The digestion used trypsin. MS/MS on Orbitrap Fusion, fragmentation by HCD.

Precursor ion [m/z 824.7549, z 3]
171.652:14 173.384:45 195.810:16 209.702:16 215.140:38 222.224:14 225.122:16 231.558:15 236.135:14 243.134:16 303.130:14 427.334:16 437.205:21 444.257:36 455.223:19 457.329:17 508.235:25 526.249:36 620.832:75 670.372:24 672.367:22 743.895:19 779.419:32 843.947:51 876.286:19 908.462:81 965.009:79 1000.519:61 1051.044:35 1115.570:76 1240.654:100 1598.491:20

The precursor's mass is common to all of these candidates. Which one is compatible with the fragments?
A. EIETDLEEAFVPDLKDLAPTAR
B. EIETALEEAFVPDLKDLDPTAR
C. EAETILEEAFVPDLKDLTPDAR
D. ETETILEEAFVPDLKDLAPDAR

B, i.e. EIETALEEAFVPDLKDLDPTAR. Count the b and y ions that match: 5 for A, 14 for B, 9 for C and 0 for D.

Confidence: 99%
Matched peaks:
444.26,y4
672.37,y6 +LD
1240.65,y11
620.83,y11^2
670.37,y12^2 +V
743.90,y13^2 +F
779.42,y14^2 +A
843.95,y15^2 +E
908.46,y16^2 +E
965.01,y17^2 +L
1000.52,y18^2 +A
1051.04,y19^2 +T
1115.57,y20^2 +E
243.13,b2 +EI
225.12,b2-H2O
526.25,b5-H2O
215.14,a2